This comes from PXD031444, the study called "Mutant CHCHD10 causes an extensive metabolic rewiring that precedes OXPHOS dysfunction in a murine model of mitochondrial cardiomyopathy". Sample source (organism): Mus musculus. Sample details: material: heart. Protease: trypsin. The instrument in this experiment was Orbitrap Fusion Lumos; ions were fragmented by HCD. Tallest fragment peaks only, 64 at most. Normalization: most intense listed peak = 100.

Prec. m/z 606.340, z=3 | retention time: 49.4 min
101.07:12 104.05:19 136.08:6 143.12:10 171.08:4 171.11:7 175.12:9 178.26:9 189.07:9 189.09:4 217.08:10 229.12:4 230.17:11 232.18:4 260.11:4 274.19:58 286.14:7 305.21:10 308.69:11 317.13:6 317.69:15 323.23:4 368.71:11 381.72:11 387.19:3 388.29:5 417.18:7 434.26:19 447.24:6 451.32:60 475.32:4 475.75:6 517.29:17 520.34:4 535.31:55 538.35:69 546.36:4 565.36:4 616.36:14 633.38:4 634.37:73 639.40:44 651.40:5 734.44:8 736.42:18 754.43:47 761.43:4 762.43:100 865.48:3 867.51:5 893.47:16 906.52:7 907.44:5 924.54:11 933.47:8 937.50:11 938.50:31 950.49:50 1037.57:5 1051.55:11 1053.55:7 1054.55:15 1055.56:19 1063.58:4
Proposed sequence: [TMTpro]-ETVQMGLDTSK[TMTpro] (prob. 99%)
Modifications: a TMTpro tag on the N-terminus and a TMTpro tag on K11
Calculated monoisotopic mass: 1815.9897 Da
Matched intensity: 73%
Cleavages seen: 10 of 10
Source protein: Perilipin-4 (Plin4, O88492)
Residues: 972-982
Organism: Mus musculus
Residues the ladder does not order: none
What each peak is: imm Q at 101.07; imm M at 104.05; internal GL-CO at 143.12; internal TS-H2O at 171.08; internal GL at 171.11; internal MG at 189.07; internal TS at 189.09; internal DT at 217.08; internal LD at 229.12; internal QM at 260.11; internal GLD at 286.14; intact tag at 305.21; internal QMG at 317.13; y4-H2O++ at 368.71; internal GLDT at 387.19; internal MGLD at 417.18; b1 at 434.26; y1 at 451.32; b2-H2O at 517.29; y2-H2O at 520.34; b2 at 535.31; y2 at 538.35; b3-H2O at 616.36; b3 at 634.37; y3 at 639.40; a4 at 734.44; y4-H2O at 736.42; y4 at 754.43; b4 at 762.43; a5 at 865.48; y5 at 867.51; b5 at 893.47; y6-H2O at 906.52; y6 at 924.54; b6-NH3 at 933.47; b6 at 950.49; y7-H2O at 1037.57; b7 at 1063.58